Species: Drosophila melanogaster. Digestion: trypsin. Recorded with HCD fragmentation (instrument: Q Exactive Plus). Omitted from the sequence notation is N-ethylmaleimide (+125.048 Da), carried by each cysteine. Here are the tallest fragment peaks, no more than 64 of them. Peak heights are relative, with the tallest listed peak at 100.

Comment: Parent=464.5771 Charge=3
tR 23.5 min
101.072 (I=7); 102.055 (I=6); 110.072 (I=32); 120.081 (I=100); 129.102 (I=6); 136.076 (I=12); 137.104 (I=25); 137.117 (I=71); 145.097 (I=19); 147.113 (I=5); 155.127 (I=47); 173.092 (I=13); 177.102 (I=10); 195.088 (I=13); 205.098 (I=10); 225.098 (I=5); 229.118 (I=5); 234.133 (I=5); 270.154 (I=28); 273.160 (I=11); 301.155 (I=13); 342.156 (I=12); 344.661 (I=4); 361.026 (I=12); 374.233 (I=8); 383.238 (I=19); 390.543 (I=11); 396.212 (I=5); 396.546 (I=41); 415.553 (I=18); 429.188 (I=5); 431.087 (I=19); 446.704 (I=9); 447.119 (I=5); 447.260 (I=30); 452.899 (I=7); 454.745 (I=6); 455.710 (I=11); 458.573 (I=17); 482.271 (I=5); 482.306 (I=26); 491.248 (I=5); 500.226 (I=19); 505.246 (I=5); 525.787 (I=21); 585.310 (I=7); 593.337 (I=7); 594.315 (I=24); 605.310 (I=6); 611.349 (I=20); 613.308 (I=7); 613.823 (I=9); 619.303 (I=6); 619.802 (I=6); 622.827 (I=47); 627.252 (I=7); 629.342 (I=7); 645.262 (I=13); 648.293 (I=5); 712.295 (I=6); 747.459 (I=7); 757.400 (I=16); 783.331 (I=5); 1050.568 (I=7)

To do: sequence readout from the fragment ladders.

With m/z 464.5771 and charge 3+, the precursor has a neutral mass of 1390.709 Da.

The y series is read from the C-terminus and starts from water plus a proton (19.018):
y1 155.127: +136.109 = K(+8.01)
y2 270.154: +115.027 = D
y3 383.238: +113.084 = L/I
y4 482.306: +99.068 = V
y5 611.349: +129.043 = E
y6 747.459: +136.110 = K(+8.01)
y? 1050.568: +303.109 = residues not identified by this step
Subtract the last y ion from the whole peptide (MH+): 341.15 = a gap that may be C(+125.05) + L/I (this step gives no order)

The b series goes from the N-terminus, and its starting value is a proton (1.007):
b2 205.098: +204.091 = a gap that may be F + G (this step gives no order)
b3 342.156: +137.058 = H
b4 429.188: +87.032 = S
b6 645.262: +216.074 = a gap that may be D + T, or E + S (this step gives no order)

Together the steps give <204.091>HS<216.074>K(+8)EVLDK(+8), with each open stretch written as its mass. I and L are not distinguished.

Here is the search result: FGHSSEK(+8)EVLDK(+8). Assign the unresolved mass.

FG weighs 204.090, for the gap of 204.091.
SE weighs 216.075, for the gap of 216.074.
Peptide mass: 1390.706 Da (calculated).

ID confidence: 0.99
Fragment matches:
imm(E): 102.055
imm(H): 110.072
imm(F): 120.081
y1-H2O: 137.117
y1: 155.127
a2: 177.102
int. GH: 195.088
b2: 205.098
int. HS: 225.098
int. EV: 229.118
y2: 270.154
b3: 342.156
y6²⁺: 374.233
y3: 383.238
y10³⁺: 396.546
y11³⁺: 415.553
b4: 429.188
b8-H2O²⁺: 446.704
b8²⁺: 455.710
prec-H2O³⁺: 458.573
y8²⁺: 482.271
y4: 482.306
b9²⁺: 505.246
y9²⁺: 525.787
y10-H2O²⁺: 585.310
y5-H2O: 593.337
y10²⁺: 594.315
y5: 611.349
y11-H2O²⁺: 613.823
b11²⁺: 619.303
b11²⁺ isotope: 619.802
y11²⁺: 622.827
b6-H2O: 627.252
b6: 645.262
y6: 747.459
y9: 1050.568